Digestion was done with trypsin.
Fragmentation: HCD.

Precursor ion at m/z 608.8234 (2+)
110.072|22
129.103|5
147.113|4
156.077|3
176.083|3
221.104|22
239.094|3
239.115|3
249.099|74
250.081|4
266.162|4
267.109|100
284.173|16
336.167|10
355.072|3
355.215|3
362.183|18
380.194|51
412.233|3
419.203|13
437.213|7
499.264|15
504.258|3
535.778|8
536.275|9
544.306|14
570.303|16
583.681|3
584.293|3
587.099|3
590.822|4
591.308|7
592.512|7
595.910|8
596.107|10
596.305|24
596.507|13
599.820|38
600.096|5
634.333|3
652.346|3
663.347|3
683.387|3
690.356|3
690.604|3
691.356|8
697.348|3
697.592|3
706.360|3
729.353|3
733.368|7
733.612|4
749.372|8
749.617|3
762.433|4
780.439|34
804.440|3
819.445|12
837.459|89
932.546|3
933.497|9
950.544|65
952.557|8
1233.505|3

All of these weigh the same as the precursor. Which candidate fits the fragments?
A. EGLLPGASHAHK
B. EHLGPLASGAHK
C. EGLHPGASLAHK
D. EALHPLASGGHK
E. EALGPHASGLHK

B - EHLGPLASGAHK. b and y ion matches: 6 for A, 15 for B, 10 for C, 6 for D and 5 for E.

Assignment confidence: 99%
Ions assigned:
110.072: immonium H
129.103: y1-H2O
147.113: y1
239.115: a2
249.099: b2-H2O
266.162: y2-H2O
267.109: b2
284.173: y2
355.215: y3
362.183: b3-H2O
380.194: b3
412.233: y4
419.203: b4-H2O
437.213: b4
499.264: y5
535.778: b11++
536.275: b11++ isotope
544.306: y11++
570.303: y6
599.820: prec-H2O++
683.387: y7
762.433: y8-H2O
780.439: y8
819.445: y9-H2O
837.459: y9
932.546: y10-H2O
950.544: y10